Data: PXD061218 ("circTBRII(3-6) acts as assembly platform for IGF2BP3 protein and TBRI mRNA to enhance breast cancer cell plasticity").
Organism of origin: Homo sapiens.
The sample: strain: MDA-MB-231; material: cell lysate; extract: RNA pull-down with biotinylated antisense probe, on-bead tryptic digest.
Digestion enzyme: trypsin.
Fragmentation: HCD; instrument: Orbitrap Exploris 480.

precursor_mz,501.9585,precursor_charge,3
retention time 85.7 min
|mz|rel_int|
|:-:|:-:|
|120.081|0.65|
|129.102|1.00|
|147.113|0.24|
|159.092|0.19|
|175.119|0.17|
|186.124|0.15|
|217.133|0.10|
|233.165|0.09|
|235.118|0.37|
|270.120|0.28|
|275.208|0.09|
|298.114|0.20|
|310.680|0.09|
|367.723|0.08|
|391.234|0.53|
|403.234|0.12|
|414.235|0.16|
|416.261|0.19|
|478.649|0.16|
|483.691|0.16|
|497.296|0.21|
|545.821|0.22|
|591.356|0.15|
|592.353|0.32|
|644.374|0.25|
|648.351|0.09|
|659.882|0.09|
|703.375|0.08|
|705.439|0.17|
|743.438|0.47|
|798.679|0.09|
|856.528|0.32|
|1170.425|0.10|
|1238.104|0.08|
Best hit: GKLDPHLVLDQLR
Match probability: 99%
Chemical formula: C67H114N20O19 | Calculated mass: 1502.8569 Da | Mass error: -2.2 ppm | Share of listed intensity explained: 30% | Backbone bonds with an ion: 8 of 12 | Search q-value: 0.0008 | Observed mass: 1502.854 Da | Peptide ends: one end was not made by the enzyme | Order not fixed by the main ion series: G1-K2, L3-D4, L9-D10, Q11-L12
Annotated peaks: 743.438 = y6+ | 856.528 = y7+ | 644.374 = y5+ | 545.821 = y9++ | 497.296 = y8++ | 416.261 = y3+ | 175.119 = y1+ | 414.235 = b4+ | 186.124 = b2+ | 659.882 = y11++ | 648.351 = b6+